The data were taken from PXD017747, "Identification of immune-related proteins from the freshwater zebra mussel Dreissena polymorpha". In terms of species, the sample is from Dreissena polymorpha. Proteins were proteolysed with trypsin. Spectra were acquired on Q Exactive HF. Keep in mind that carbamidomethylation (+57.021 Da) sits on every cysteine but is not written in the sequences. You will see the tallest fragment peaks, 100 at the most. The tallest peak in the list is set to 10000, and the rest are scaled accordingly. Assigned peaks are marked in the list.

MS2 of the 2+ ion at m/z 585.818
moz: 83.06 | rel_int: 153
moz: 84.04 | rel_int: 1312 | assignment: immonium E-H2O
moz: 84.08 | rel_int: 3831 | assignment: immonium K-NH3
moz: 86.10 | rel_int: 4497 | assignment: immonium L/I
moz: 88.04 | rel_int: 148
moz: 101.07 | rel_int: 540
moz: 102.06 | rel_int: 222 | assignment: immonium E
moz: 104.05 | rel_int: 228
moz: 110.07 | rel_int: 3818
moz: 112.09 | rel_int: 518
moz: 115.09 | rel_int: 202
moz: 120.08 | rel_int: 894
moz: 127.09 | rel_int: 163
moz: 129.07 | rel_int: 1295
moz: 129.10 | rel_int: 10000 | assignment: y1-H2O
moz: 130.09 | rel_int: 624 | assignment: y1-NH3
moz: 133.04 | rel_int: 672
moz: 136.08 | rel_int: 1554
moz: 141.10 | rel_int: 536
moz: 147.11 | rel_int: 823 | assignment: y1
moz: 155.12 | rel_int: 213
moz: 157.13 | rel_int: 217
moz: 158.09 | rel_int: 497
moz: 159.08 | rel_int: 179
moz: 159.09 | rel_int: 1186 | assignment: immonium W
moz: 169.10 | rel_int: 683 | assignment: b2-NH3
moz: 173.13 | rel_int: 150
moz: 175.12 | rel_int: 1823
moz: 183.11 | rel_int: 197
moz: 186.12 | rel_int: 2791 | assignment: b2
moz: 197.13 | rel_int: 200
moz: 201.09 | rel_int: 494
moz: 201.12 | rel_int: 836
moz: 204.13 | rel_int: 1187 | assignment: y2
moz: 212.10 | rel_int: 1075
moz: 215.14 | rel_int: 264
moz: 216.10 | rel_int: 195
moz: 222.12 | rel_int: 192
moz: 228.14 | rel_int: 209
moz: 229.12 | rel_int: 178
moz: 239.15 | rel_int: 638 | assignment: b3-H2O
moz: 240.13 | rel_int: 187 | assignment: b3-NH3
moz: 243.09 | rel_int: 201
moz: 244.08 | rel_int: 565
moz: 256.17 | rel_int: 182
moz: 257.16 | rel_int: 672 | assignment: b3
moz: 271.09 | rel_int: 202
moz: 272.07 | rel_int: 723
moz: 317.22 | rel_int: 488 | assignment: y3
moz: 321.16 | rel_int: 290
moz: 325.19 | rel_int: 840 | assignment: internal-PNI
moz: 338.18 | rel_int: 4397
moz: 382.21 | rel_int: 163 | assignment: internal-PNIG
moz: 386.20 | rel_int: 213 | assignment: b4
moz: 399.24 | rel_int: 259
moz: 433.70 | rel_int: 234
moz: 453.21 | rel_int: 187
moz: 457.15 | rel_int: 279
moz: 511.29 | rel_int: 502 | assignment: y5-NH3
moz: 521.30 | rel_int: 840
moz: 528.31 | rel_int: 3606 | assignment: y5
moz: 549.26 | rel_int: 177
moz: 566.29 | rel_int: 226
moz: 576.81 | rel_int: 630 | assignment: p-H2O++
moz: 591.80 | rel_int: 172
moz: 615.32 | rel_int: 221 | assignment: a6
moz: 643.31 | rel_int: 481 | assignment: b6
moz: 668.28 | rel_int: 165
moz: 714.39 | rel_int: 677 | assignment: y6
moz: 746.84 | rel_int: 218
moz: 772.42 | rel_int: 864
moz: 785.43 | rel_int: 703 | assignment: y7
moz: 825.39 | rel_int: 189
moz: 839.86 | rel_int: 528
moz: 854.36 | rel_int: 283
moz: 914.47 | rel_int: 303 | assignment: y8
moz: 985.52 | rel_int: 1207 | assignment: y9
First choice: GKAEAWPNIGK - 0.99
Formula: C53H83N15O15
Share of listed intensity explained: 57%
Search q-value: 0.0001
Protein match: Dihydropyrimidine dehydrogenase [NADP(+)] (DPMN_064055, A0A9D4CCY5)
Protein positions: 746-756
Protein's organism: Dreissena polymorpha
Precursor neutral mass: 1169.621 Da
Order not fixed by the main ion series: G1-K2, P7-N8